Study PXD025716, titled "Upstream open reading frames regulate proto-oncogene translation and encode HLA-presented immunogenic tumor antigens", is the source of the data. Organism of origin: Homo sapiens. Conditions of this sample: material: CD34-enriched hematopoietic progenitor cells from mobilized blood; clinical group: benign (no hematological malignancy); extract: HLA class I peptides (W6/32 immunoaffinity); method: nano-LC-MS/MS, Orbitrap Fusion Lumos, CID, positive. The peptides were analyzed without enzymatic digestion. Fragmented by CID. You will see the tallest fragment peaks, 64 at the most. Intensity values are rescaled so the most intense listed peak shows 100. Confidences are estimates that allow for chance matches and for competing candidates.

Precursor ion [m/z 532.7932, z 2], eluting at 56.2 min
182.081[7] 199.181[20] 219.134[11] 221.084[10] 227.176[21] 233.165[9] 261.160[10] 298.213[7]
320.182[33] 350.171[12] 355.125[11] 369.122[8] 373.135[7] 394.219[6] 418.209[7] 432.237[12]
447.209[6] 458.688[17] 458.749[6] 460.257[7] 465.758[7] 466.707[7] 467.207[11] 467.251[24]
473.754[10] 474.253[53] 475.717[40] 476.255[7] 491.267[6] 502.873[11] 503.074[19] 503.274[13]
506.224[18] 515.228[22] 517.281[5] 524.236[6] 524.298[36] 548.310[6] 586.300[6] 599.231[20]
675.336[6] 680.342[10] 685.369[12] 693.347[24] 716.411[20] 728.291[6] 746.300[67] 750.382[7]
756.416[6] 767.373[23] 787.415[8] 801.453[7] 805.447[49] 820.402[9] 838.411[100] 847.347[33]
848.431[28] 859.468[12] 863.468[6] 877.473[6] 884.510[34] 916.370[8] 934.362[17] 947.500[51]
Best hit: LLASYVHYV (99%)
Modifications: none | Molecular formula: C52H77N11O13 | Matched intensity: 32% | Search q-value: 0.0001 | Observed mass: 1063.572 Da | Residues the ladder does not order: H7-Y8
Assignments: a2 199.181, b2 227.176, b3 298.213, int(SYV) 350.171, y3 418.209, y8-H2O++ 467.251, b8++ 474.253, y8++ 476.255, y4 517.281, b5 548.310, y5 680.342, y6 767.373, y7-H2O 820.402, y7 838.411, b8 947.500